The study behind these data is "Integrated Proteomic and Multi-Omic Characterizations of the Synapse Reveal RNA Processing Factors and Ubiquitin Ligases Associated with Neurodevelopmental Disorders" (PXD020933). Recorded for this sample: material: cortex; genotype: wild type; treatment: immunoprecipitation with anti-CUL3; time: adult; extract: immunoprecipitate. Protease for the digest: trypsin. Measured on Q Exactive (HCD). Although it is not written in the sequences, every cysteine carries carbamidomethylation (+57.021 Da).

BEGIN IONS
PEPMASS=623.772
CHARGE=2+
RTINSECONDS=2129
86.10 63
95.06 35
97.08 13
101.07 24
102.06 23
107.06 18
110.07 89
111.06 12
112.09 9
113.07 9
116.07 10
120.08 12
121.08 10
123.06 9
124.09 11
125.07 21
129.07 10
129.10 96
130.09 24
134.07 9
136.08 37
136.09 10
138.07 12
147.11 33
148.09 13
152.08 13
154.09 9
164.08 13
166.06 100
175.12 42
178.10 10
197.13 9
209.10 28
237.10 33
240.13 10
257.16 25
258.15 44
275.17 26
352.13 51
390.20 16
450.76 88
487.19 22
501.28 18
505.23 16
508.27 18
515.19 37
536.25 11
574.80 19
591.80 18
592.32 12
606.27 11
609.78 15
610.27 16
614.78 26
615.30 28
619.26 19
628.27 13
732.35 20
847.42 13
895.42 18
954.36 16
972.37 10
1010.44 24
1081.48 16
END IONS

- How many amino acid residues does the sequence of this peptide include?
  10 residues long.

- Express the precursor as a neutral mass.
  1245.529 Da, the result of (m/z minus 1.00728) times 2.

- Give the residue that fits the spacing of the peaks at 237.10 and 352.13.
  They sit 115.03 apart, and that matches aspartate (D) (residue mass 115.03).

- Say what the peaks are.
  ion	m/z
Imm-L/I	86.10
Imm-Q	101.07
Imm-H	110.07
y1-H2O	129.10
y1-NH3	130.09
Imm-Y	136.08
a1	138.07
y1	147.11
b1	166.06
a2	209.10
b2	237.10
y2-H2O	257.16
y2-NH3	258.15
y2	275.17
b3	352.13
y3	390.20
a4	487.19
y4	505.23
b4	515.19
y5	619.26
b5	628.27
y6	732.35
y7	895.42
b8-H2O	954.36
b8	972.37
y8	1010.44
y9	1081.48

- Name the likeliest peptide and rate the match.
  (fo)-HADYLNDDQK
Estimated confidence: probable